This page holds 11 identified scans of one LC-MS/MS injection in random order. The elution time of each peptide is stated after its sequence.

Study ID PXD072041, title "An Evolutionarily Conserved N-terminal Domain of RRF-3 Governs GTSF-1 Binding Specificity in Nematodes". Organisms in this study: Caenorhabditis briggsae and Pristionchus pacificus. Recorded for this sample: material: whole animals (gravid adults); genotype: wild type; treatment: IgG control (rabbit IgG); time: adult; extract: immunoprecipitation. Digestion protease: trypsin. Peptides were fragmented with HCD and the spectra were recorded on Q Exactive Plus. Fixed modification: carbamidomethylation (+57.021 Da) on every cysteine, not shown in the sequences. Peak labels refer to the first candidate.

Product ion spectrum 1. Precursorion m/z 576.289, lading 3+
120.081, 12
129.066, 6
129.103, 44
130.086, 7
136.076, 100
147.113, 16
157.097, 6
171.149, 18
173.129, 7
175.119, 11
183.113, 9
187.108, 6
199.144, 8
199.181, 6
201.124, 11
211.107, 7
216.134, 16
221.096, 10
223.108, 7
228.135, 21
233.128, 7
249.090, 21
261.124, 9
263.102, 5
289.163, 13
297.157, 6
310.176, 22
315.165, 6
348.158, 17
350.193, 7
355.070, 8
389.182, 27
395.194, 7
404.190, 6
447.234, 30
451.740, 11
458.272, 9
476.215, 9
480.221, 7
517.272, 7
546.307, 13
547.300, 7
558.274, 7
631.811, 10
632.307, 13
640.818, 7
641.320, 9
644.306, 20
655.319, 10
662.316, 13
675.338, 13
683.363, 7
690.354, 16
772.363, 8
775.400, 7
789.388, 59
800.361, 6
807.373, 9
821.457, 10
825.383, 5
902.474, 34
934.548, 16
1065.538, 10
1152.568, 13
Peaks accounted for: 147.113: y1, 310.176: y2, 546.307: y4, 675.338: y5, 789.388: y6, 395.194: y6++, 902.474: y7, 451.740: y7++, 1065.538: y8, 1152.568: y9, 640.818: y10++, 690.354: y11++, 249.090: b2, 348.158: b3, 662.316: b6, 825.383: b7, 129.103: y1-H2O, 130.086: y1-NH3, 772.363: y6-NH3, 631.811: y10-H2O++, 632.307: y10-NH3++, 644.306: b6-H2O, 807.373: b7-H2O, 221.096: a2, 171.149: int. VV-CO, 173.129: int. TV-CO, 183.113: int. TV-H2O, 199.144: int. VV, 201.124: int. TV, 228.135: int. VQ, 297.157: int. VQS-H2O, 315.165: int. VQS, 480.221: int. NEVH, 136.076: Imm-Y, 641.320: y10++ isotope
Likeliest peptide: M(ox)TVVQSYINEVHYK (99%)
Recorded at 72.4 min

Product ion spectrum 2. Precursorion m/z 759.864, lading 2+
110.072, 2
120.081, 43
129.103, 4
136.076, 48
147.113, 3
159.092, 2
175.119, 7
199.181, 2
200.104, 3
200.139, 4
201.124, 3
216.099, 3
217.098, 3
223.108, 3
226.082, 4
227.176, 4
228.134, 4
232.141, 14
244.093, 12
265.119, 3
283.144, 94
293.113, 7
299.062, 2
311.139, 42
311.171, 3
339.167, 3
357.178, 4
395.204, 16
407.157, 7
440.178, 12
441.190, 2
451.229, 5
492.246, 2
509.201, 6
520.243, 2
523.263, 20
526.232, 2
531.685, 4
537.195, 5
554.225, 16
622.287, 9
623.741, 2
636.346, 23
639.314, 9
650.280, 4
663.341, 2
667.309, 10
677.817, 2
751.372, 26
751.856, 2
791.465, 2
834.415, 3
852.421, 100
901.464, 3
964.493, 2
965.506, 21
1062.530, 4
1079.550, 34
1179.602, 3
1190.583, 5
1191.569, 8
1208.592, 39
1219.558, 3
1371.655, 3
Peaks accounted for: 175.119: y1, 232.141: y2, 395.204: y3, 523.263: y4, 636.346: y5, 751.372: y6, 852.421: y7, 965.506: y8, 1079.550: y9, 1208.592: y10, 1371.655: y11, 311.139: b2, 440.178: b3, 554.225: b4, 667.309: b5, 834.415: y7-H2O, 1062.530: y9-NH3, 1190.583: y10-H2O, 1191.569: y10-NH3, 677.817: y11-NH3++, 537.195: b4-NH3, 650.280: b5-NH3, 283.144: a2, 526.232: a4, 639.314: a5, 200.139: int. NI-CO, 216.099: int. EN-CO, 226.082: int. EN-H2O, 228.134: int. NI, 244.093: int. EN, 265.119: int. YE-CO, 293.113: int. YE, 339.167: int. ENI-H2O, 357.178: int. ENI, 407.157: int. YEN, 520.243: int. YENI, 120.081: Imm-F, 136.076: Imm-Y
Likeliest peptide: FYENITDIQYGR (99%)
Recorded at 77.8 min

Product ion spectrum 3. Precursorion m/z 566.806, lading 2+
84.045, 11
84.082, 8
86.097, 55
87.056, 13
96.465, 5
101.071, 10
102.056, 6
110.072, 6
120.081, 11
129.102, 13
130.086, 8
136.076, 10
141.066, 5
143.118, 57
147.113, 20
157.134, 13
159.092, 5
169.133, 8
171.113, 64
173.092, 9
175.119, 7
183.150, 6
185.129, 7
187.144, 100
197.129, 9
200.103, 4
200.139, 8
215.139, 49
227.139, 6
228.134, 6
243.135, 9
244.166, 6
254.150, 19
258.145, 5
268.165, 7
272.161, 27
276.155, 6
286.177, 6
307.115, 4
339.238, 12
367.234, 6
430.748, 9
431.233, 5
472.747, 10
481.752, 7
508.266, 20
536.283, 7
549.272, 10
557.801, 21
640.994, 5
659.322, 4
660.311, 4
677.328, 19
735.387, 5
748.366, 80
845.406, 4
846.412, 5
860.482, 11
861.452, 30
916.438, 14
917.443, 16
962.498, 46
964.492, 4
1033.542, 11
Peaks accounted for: 147.113: y1, 276.155: y2, 549.272: y4, 677.328: y5, 748.366: y6, 861.452: y7, 431.233: y7++, 962.498: y8, 481.752: y8++, 1033.542: y9, 171.113: b2, 272.161: b3, 129.102: y1-H2O, 130.086: y1-NH3, 258.145: y2-H2O, 659.322: y5-H2O, 472.747: y8-H2O++, 508.266: y9-H2O++, 254.150: b3-H2O, 367.234: b4-H2O, 143.118: a2, 244.166: a3, 557.801: precursor-H2O++, 157.134: int. LA-CO, 173.092: int. AT, 185.129: int. LA, 187.144: int. TL-CO, 197.129: int. TL-H2O, 200.103: int. AQ, 215.139: int. TL, 243.135: int. LE, 268.165: int. ATL-H2O, 286.177: int. ATL, 84.045: Imm-E-H2O, 84.082: Imm-K-NH3, 86.097: Imm-L/I, 101.071: Imm-Q, 102.056: Imm-E
Likeliest peptide: VATLAQCLEK (99%)
Recorded at 55.9 min

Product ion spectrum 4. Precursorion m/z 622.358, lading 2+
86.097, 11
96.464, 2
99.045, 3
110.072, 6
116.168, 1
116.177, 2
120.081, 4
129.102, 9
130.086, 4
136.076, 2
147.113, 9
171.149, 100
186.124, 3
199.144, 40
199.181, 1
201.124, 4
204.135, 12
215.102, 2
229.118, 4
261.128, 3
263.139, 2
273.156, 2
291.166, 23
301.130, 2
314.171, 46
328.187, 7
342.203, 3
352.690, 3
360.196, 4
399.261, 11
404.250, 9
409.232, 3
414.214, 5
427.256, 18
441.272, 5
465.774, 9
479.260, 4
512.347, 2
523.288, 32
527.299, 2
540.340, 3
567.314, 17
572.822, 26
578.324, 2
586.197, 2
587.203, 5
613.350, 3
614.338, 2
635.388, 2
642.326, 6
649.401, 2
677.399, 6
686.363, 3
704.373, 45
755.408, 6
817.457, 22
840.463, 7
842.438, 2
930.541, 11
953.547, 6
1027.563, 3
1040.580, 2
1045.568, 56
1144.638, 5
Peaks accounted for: 147.113: y1, 204.135: y2, 291.166: y3, 404.250: y4, 567.314: y5, 704.373: y6, 352.690: y6++, 817.457: y7, 409.232: y7++, 930.541: y8, 465.774: y8++, 1045.568: y9, 523.288: y9++, 1144.638: y10, 572.822: y10++, 199.144: b2, 314.171: b3, 427.256: b4, 540.340: b5, 677.399: b6, 840.463: b7, 953.547: b8, 1040.580: b9, 129.102: y1-H2O, 130.086: y1-NH3, 186.124: y2-H2O, 273.156: y3-H2O, 686.363: y6-H2O, 1027.563: y9-H2O, 171.149: a2, 399.261: a4, 512.347: a5, 649.401: a6, 613.350: precursor-H2O++, 201.124: int. IS, 215.102: int. VD, 229.118: int. DL, 301.130: int. HY, 328.187: int. VDL, 342.203: int. DLI, 414.214: int. IHY, 441.272: int. VDLI, 479.260: int. DLIH, 527.299: int. LIHY, 86.097: Imm-L/I, 110.072: Imm-H, 136.076: Imm-Y
Likeliest peptide: VVDLIHYISGK (99%)
Recorded at 81.2 min

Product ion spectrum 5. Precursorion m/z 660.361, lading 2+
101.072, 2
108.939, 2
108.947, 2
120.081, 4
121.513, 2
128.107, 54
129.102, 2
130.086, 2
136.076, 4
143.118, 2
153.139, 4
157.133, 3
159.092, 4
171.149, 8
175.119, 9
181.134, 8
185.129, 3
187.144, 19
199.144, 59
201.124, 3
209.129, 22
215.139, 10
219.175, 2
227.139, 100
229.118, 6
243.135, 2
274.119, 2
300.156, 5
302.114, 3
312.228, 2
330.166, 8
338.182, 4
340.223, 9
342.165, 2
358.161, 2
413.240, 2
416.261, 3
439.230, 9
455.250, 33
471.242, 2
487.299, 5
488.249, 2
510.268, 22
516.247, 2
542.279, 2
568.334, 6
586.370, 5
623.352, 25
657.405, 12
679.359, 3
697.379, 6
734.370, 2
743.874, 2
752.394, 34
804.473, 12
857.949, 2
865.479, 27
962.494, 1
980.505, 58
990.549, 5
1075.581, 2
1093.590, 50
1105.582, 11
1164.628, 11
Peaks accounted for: 175.119: y1, 416.261: y3, 487.299: y4, 586.370: y5, 657.405: y6, 804.473: y7, 990.549: y8, 1105.582: y9, 215.139: b2, 330.166: b3, 516.247: b4, 187.144: a2, 488.249: a4, 101.072: Imm-Q, 120.081: Imm-F, 159.092: Imm-W
Likeliest peptide: TLDWFAVALQR (99%)
Recorded at 89.8 min

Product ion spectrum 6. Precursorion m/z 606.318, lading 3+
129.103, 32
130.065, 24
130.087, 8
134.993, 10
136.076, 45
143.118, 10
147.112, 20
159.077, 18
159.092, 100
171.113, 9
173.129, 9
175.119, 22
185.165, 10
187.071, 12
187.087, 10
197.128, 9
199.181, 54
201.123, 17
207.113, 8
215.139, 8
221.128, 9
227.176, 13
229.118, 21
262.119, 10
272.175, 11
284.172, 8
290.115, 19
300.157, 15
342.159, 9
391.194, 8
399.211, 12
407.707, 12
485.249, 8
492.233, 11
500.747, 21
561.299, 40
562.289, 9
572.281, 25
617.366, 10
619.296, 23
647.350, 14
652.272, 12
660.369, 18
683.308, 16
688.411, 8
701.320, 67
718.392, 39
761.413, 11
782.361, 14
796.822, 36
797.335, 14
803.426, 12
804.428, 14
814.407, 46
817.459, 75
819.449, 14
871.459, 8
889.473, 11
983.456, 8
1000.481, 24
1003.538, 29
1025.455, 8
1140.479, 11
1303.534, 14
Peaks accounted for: 147.112: y1, 284.172: y2, 485.249: y4, 572.281: y5, 701.320: y6, 814.407: y7, 407.707: y7++, 1000.481: y8, 500.747: y8++, 647.350: b6, 718.392: b7, 817.459: b8, 1003.538: b9, 129.103: y1-H2O, 130.087: y1-NH3, 683.308: y6-H2O, 342.159: y6-H2O++, 983.456: y8-NH3, 492.233: y8-NH3++, 143.118: int. GL-CO, 171.113: int. GL, 136.076: Imm-Y, 159.092: Imm-W
Likeliest peptide: KYQGGLAVWLESSNHK (99%)
Recorded at 68.8 min

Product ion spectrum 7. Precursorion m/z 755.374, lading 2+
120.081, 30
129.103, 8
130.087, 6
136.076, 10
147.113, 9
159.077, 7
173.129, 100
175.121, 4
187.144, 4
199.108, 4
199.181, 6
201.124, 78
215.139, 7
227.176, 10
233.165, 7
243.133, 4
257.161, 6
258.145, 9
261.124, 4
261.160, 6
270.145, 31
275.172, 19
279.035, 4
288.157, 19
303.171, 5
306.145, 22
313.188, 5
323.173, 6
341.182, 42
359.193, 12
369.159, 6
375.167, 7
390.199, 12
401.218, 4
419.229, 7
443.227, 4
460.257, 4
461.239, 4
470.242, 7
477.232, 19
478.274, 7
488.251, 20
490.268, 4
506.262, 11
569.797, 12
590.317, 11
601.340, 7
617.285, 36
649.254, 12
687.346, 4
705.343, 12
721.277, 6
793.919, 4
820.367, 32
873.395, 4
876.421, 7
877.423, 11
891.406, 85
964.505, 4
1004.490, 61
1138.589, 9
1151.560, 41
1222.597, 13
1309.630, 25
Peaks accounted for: 147.113: y1, 275.172: y2, 390.199: y3, 477.232: y4, 590.317: y5, 705.343: y6, 820.367: y7, 891.406: y8, 1004.490: y9, 1151.560: y10, 1222.597: y11, 1309.630: y12, 201.124: b2, 288.157: b3, 359.193: b4, 506.262: b5, 129.103: y1-H2O, 130.087: y1-NH3, 257.161: y2-H2O, 258.145: y2-NH3, 873.395: y8-H2O, 270.145: b3-H2O, 341.182: b4-H2O, 488.251: b5-H2O, 601.340: b6-H2O, 173.129: a2, 159.077: int. SA, 233.165: int. FL-CO, 261.160: int. FL, 306.145: int. SAF, 419.229: int. LSAF, 120.081: Imm-F
Likeliest peptide: SLSAFLADDLSDQK (99%)
Recorded at 82.9 min

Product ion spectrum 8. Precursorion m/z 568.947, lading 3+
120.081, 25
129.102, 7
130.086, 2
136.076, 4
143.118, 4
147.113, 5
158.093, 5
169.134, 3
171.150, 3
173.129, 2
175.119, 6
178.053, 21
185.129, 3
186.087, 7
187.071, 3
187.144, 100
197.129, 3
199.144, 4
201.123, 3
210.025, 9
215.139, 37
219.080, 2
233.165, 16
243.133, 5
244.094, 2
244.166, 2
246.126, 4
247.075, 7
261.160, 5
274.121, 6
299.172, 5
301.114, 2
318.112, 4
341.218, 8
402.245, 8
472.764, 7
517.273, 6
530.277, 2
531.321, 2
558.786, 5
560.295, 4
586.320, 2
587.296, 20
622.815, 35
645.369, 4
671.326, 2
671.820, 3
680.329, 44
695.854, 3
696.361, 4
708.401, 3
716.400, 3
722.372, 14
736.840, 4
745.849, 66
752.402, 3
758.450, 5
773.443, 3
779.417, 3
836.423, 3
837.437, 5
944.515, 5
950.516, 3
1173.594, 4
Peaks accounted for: 175.119: y1, 402.245: y3, 517.273: y4, 645.369: y5, 758.450: y6, 944.515: y8, 472.764: y8++, 530.277: y9++, 558.786: y10++, 1173.594: y11, 587.296: y11++, 622.815: y12++, 680.329: y13++, 745.849: y14++, 215.139: b2, 158.093: y1-NH3, 671.326: y13-H2O++, 671.820: y13-NH3++, 736.840: y14-H2O++, 197.129: b2-H2O, 187.144: a2, 186.087: int. AGG, 187.071: int. DA, 219.080: int. MD-CO, 243.133: int. EL, 244.094: int. DAG, 247.075: int. MD, 301.114: int. DAGG, 318.112: int. MDA
Likeliest peptide: TLMDAGGDGELKDLNR (99%)
Recorded at 64.2 min

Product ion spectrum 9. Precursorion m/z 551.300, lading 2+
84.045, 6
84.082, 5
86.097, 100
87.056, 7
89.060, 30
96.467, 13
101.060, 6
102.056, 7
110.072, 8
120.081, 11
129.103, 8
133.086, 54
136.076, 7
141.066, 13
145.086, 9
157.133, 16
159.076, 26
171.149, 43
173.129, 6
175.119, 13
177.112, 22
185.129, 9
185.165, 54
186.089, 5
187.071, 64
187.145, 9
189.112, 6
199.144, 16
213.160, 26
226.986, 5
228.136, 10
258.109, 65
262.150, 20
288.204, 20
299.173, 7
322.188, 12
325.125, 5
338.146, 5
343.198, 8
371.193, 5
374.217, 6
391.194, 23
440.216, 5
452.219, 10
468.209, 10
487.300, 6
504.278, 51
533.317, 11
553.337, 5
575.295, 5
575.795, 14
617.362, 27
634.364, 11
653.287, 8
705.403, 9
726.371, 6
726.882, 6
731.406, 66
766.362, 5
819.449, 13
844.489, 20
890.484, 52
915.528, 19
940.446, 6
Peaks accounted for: 175.119: y1, 262.150: y2, 391.194: y3, 504.278: y4, 617.362: y5, 731.406: y6, 844.489: y7, 915.528: y8, 187.071: b2, 258.109: b3, 371.193: b4, 468.209: b5-NH3, 159.076: a2, 343.198: a4, 157.133: int. AL-CO, 185.129: int. AL, 228.136: int. LN, 299.173: int. ALN, 84.045: Imm-E-H2O, 86.097: Imm-L/I, 87.056: Imm-N, 102.056: Imm-E
Likeliest peptide: GEALNILESR (99%)
Probable second peptide in the scan: LVANAFLAQR [z=2] - 213.160: b2, 374.217: y3, 487.300: y4, 634.364: y5, 705.403: y6, 819.449: y7, 890.484: y8
Recorded at 69.6 min

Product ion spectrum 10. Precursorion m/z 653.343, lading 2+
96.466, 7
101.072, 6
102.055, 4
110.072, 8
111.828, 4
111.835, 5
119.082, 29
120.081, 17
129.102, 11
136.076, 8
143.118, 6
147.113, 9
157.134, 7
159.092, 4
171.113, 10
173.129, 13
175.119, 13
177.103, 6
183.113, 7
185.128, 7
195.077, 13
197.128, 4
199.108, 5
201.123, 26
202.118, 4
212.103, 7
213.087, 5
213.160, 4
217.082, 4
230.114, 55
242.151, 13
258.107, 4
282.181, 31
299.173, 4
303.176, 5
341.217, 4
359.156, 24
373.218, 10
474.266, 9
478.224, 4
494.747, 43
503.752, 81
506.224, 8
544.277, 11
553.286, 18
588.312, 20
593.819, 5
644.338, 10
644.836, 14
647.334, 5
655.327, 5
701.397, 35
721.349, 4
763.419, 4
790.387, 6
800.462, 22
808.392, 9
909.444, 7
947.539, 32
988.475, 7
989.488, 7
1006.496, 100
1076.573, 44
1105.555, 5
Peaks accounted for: 175.119: y1, 373.218: y3, 474.266: y4, 588.312: y5, 701.397: y6, 800.462: y7, 947.539: y8, 1076.573: y9, 230.114: b2, 359.156: b3, 506.224: b4, 593.819: y10-H2O++, 212.103: b2-H2O, 213.087: b2-NH3, 202.118: a2, 644.338: precursor-H2O++, 644.836: precursor-NH3++, 101.072: Imm-Q, 102.055: Imm-E, 120.081: Imm-F
Likeliest peptide: TQEFVINTPTR (99%)
Recorded at 62.2 min

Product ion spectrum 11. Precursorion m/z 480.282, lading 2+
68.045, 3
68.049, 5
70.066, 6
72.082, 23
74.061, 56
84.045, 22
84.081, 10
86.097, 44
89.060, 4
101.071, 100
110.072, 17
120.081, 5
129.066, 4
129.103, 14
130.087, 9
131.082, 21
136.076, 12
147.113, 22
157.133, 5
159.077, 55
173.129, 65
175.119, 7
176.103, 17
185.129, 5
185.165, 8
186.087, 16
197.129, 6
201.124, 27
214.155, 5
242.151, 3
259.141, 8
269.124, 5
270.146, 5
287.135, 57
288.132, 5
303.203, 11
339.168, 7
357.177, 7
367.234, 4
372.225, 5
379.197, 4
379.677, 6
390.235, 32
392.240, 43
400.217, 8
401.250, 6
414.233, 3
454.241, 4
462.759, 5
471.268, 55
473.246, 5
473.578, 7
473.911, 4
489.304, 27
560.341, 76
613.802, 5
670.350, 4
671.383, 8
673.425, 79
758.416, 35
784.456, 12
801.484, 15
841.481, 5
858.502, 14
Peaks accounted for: 147.113: y1, 303.203: y3, 390.235: y4, 489.304: y5, 560.341: y6, 673.425: y7, 801.484: y8, 401.250: y8++, 858.502: y9, 159.077: b2, 287.135: b3, 400.217: b4, 129.103: y1-H2O, 130.087: y1-NH3, 372.225: y4-H2O, 784.456: y8-NH3, 392.240: y8-H2O++, 841.481: y9-NH3, 269.124: b3-H2O, 74.061: a1, 131.082: a2, 259.141: a3, 157.133: int. LA-CO, 185.129: int. LA, 186.087: int. GQ, 214.155: int. QL-CO, 242.151: int. QL, 72.082: Imm-V, 84.045: Imm-Q-NH3, 84.081: Imm-K-NH3, 86.097: Imm-L/I, 101.071: Imm-Q
Likeliest peptide: TGQLAVSGVK (99%)
Recorded at 38.3 min